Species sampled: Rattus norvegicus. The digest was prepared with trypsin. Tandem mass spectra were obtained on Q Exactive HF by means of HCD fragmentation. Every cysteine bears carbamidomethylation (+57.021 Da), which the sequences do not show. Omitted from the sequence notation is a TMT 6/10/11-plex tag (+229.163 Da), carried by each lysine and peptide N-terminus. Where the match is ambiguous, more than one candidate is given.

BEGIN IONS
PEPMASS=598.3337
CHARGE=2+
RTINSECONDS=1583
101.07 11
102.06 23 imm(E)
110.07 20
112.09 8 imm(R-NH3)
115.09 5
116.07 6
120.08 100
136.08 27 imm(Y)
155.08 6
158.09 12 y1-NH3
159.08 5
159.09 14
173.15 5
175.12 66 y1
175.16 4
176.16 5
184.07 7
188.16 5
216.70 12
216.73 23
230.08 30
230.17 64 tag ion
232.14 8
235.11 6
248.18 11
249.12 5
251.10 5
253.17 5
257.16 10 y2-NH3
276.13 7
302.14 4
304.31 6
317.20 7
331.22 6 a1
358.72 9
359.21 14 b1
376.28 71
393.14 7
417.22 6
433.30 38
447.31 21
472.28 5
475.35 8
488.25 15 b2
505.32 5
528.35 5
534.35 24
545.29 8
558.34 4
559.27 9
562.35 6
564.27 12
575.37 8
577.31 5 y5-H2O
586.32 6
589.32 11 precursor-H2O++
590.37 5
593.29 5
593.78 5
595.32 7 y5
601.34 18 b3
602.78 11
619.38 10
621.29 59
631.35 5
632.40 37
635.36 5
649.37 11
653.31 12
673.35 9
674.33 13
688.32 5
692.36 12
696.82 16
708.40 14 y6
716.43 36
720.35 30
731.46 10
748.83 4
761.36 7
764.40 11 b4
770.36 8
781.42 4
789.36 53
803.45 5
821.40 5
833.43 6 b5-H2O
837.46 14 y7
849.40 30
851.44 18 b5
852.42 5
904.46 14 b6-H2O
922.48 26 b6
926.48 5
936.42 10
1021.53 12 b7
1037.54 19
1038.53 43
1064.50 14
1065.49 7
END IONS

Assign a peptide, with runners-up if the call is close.
1. EEIYSAVR: firm

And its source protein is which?
Estradiol 17-beta-dehydrogenase 11 (Hsd17b11, Q6AYS8), residues 98 to 105 (shared; other genes: 1).